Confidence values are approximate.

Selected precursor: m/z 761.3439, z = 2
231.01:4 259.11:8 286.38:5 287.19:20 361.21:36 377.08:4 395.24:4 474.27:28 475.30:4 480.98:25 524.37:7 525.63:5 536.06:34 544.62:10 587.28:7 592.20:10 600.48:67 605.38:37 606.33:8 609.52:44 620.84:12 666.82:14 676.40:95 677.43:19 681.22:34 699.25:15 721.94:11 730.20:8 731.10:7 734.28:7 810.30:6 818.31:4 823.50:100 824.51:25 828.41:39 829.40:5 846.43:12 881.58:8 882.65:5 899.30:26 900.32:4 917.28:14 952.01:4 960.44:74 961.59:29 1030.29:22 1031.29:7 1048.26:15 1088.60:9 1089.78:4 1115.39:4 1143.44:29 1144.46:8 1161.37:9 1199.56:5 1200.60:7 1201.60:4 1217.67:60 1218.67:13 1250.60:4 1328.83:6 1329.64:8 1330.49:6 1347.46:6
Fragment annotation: y3 +GER at 361.21; y4 +I at 474.27; y5 +M at 605.38; y6 +A at 676.40; y7 +F at 823.50; y8 +H at 960.44; y8(2+) at 480.98; y9 +Q at 1088.60; y10 +E at 1217.67; y10(2+) at 609.52; y11(2+) +D at 666.82; b5 at 699.25; b6 +F at 846.43; b7 +A at 917.28; b8 +M at 1048.26; b9 +I at 1161.37; b11 +GE at 1347.46; y5-H2O at 587.28; y10-H2O at 1199.56; y10-H2O(2+) at 600.48; b5-H2O at 681.22; b6-H2O at 828.41; b7-H2O at 899.30; b8-H2O at 1030.29; b9-H2O at 1143.44; b11-H2O at 1329.64; a6 at 818.31; b2-H2O or y2-NH3 at 287.19; y4 isotope at 475.30; y5 isotope at 606.33; y6 isotope at 677.43; y7 isotope at 824.51; y8 isotope at 961.59; y9 isotope at 1089.78
Candidate: (+42.01)-FDEQHFAMIGER (90%)
Modified residues: acetylation on the N-terminus
Elemental formula: C67H96N18O21S
Explained intensity: 81%
Cleavages seen: 10 of 11
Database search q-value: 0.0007
From protein: Ribonuclease R (rnr, O32231)
Residues: 667-678

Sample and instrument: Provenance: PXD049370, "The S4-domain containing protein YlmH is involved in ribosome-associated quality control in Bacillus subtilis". Source species: Bacillus subtilis subsp. subtilis str. 168. Experimental condition: strain: 168; material: cells; medium: LB; extract: anti-FLAG affinity pull-down, in-gel tryptic digest. Protease: trypsin. Source instrument: Q Exactive Plus. Fragment tolerance: 0.5 m/z.